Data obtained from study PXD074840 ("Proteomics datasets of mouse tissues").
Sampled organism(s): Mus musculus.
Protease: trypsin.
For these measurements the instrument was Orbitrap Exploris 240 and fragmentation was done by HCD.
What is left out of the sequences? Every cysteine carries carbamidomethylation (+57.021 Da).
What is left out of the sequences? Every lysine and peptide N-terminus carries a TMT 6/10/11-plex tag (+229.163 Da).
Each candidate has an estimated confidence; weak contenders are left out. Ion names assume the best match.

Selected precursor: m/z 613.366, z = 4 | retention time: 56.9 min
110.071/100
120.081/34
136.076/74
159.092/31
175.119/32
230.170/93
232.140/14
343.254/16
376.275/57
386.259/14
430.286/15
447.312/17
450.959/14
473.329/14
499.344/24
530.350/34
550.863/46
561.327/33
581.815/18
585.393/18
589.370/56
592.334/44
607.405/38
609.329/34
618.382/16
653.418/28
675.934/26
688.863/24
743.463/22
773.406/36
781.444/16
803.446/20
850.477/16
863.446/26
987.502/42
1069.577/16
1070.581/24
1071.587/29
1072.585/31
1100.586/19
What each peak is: 110.071 is immonium H | 230.170 is whole tag | 343.254 is b1 | 376.275 is y1 | 430.286 is b2 | 450.959 is y8^3+ | 550.863 is y6^2+ | 561.327 is b3 | 607.405 is y7^2+ | 675.934 is y8^2+ | 743.463 is y5 | 773.406 is b5 | 987.502 is b7 | 1072.585 is a8 | 1100.586 is b8
Top hit: ISMPDVDLHLKGPNVK
How sure: confident
Modified residues: only the fixed ones
Molecular formula: C102[13C]12H191N24[15N]3O29S
Monoisotopic mass: 2449.4335 Da
Explained intensity: 47%
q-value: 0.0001
Protein: AHNAK nucleoprotein (Ahnak, E9Q616)
Organism: Mus musculus
Neutral mass: 2449.435 Da
Stretches of unproven order: P4-D5, V6-D7, G12-V15